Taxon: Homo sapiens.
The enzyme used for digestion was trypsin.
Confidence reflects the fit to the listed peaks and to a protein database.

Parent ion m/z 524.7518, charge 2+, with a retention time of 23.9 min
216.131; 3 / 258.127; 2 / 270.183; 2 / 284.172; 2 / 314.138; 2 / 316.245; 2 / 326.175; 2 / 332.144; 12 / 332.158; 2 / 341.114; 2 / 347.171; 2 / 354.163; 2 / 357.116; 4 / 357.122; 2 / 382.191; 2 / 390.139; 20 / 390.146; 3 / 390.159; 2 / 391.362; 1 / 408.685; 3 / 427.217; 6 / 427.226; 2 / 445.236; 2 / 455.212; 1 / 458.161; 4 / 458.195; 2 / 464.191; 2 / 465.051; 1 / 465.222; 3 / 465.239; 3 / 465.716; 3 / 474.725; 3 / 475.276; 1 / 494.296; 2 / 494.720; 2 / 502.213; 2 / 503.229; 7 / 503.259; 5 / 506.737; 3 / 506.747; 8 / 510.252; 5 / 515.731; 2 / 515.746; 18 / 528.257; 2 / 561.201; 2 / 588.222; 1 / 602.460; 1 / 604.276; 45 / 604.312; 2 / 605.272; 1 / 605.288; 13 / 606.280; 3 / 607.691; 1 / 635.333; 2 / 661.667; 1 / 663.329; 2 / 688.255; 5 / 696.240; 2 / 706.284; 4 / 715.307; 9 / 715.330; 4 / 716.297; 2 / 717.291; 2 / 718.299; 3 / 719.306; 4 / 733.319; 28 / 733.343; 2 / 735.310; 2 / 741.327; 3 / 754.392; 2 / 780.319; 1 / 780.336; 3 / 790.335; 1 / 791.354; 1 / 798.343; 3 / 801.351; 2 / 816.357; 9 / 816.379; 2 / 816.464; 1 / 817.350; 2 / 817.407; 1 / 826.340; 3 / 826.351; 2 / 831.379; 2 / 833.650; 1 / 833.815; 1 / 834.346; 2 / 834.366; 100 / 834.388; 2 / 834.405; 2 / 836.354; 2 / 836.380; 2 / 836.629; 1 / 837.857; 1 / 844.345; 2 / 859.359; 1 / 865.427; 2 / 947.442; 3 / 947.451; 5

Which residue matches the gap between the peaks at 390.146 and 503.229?
The match is leucine or isoleucine (L/I): gap 113.083, residue mass 113.084.

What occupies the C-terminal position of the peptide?
Lysine, i.e. K.

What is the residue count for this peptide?
It contains 8 residues.

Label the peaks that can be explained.
internal-TET-H2O: 314.138
internal-TET: 332.144
internal-IY(ph): 357.122
y2: 390.146
y6-H2O²⁺: 408.685
b4-H2O: 427.217
b4: 445.236
y7-H2O²⁺: 465.222
y7-NH3²⁺: 465.716
y3: 503.229
precursor-H2O²⁺: 515.746
y4: 604.276
y5-H2O: 715.307
y5-NH3: 716.297
y5: 733.319
y6-H2O: 816.357
y6: 834.366
y7: 947.451

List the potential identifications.
* TLTETIY(ph)K - 0.99

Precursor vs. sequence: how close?
+0.1 ppm, based on a calculated m/z of 524.7517.